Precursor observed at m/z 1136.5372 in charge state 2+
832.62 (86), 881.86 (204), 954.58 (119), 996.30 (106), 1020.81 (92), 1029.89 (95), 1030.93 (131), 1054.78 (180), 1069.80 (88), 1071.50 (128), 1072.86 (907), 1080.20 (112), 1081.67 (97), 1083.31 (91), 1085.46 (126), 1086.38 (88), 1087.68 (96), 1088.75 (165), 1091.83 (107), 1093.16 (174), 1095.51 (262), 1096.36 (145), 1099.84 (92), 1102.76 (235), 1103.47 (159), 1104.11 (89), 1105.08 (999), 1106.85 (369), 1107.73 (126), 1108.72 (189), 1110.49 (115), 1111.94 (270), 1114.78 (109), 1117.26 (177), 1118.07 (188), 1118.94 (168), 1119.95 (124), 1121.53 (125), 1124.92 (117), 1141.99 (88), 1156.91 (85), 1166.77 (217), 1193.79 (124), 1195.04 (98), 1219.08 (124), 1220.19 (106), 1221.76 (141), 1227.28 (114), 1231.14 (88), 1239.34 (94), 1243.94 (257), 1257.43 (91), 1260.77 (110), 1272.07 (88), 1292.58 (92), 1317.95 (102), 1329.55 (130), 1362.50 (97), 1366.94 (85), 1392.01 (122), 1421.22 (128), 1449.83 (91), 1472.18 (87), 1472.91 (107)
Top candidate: GGYFEM(ox)TNIHPQTVEELYK (uncertain)
Neutral mass: 2271.060 Da
Labelled peaks:
881.86,y7
1106.85,y9
1243.94,y10
1166.77,b10
1107.73,y9 iso1

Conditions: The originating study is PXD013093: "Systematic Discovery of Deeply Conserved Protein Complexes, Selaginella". Origin (species): Selaginella moellendorffii. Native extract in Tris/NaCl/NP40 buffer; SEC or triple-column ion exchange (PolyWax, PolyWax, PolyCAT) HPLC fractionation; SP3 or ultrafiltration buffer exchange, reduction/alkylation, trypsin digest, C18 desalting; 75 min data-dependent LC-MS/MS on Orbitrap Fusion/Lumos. Sample conditions: run type: fraction series; material: green tissue; extract: native protein extract, size exclusion chromatography; fraction: SEC fraction 26. Protein cleavage by trypsin. The instrument in this experiment was Orbitrap Fusion Lumos. Expect fragment mass errors of up to 0.5 m/z.